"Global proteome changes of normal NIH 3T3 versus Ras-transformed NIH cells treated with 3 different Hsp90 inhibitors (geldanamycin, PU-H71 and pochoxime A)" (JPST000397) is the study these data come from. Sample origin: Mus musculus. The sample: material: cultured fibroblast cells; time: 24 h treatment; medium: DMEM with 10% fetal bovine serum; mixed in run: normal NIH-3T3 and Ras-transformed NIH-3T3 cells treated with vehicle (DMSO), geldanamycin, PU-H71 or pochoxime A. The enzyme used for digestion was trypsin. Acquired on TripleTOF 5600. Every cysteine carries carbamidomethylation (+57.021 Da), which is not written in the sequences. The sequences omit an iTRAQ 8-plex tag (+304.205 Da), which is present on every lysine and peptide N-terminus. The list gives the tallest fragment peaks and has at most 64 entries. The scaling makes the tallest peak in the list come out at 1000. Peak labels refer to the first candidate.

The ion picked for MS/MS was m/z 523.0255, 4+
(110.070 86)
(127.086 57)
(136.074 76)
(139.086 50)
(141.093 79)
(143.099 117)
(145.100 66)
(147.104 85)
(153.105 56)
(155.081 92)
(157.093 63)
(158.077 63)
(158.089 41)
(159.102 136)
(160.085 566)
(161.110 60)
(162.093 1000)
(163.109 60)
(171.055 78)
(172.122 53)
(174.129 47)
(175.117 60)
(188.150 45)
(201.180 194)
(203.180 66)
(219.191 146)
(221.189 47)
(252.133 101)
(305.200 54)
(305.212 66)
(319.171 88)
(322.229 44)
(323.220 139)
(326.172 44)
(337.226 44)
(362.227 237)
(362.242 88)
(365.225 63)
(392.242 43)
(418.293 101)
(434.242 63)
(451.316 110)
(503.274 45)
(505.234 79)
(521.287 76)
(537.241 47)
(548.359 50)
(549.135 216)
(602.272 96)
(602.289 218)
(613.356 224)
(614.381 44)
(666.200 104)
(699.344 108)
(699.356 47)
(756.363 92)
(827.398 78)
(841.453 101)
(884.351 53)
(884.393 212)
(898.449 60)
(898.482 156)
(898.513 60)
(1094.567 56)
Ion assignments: 175.117 = y1, 319.171 = y3, 505.234 = y5, 602.289 = y6, 699.344 = y7, 756.363 = y8, 827.398 = y9, 1094.567 = y12, 362.227 = b1, 613.356 = b4, 841.453 = b6, 898.482 = b7, 158.089 = y1-NH3, 252.133 = internal PPG, 305.212 = intact tag
Sequence: GPPGPMGPPGLAGPPGESGR (near certain, 99%)
PTMs: only the fixed ones | Molecular formula: C84[13C]7H145N26[15N]O27S | Share of listed intensity explained: 24% | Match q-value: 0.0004 | Source protein: Collagen alpha-1(I) chain (Col1a1, P11087) | Protein positions: 984-1003 | Species: Mus musculus | Neutral mass: 2088.073 Da | Residues the ladder does not order: P2-G4, P5-M6, P9-L11, G16-E17, S18-G19